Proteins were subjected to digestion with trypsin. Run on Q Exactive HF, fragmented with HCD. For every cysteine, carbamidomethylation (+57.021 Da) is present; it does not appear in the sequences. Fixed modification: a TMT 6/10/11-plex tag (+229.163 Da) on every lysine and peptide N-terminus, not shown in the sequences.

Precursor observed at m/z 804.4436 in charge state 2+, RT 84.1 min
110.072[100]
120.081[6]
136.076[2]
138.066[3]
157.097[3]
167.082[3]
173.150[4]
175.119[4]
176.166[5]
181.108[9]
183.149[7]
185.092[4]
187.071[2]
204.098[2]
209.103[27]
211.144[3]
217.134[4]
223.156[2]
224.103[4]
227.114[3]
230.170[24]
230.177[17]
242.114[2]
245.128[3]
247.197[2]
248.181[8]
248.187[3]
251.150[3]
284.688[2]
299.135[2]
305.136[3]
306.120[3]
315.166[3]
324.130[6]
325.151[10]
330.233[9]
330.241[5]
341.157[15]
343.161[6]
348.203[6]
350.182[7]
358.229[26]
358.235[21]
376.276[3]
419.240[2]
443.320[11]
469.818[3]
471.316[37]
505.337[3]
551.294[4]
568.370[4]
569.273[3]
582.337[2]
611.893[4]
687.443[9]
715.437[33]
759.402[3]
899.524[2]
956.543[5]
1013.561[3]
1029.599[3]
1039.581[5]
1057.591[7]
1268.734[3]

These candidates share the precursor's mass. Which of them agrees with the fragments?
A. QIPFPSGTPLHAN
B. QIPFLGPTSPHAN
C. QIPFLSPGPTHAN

Answer: A, QIPFPSGTPLHAN. Matched b and y ions: 10 for A, 6 for B and 6 for C.

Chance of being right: 99%
Fragment annotation:
110.07 Imm-H
471.32 b2
715.44 b4
209.10 int HA
358.23 b1
230.17 intact tag
341.16 y3
443.32 a2
687.44 a4
181.11 int HA-CO
330.23 a1
183.15 int IP-CO
1057.59 b8
324.13 y3-NH3
348.20 int PLH
343.16 int PSGT
120.08 Imm-F
1039.58 b8-H2O
956.54 b7
185.09 int PS
551.29 y5
224.10 int PSG-H2O
568.37 b3
217.13 int PF-CO
157.10 int PS-CO
251.15 int LH
245.13 int PF
1029.60 a8
211.14 int IP
167.08 int PS-H2O
242.11 int PSG
419.24 int PLHA
223.16 int LH-CO
187.07 y2-NH3
204.10 y2
899.52 b6